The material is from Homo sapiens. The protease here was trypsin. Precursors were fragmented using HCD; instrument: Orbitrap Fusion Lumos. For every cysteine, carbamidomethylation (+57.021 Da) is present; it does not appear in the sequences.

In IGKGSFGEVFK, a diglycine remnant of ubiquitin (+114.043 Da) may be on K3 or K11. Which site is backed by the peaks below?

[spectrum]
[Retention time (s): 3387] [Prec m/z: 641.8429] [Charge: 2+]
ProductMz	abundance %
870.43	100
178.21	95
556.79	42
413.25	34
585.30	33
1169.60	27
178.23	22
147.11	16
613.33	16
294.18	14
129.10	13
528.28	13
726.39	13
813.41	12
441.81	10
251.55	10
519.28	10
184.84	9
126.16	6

Judged by y1+ at 147.11, b3+ at 413.25 and y8+ at 870.43, the fit is to K3 and not to K11. The residue carrying it is K3: IGK[GG]GSFGEVFK.

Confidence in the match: 99%
Peak assignments:
- y8+, 870.43
- y9++, 556.79
- b3+, 413.25
- y10++, 585.30
- y10+, 1169.60
- y1+, 147.11
- y2+, 294.18
- y1-H2O+, 129.10
- y6+, 726.39
- y7+, 813.41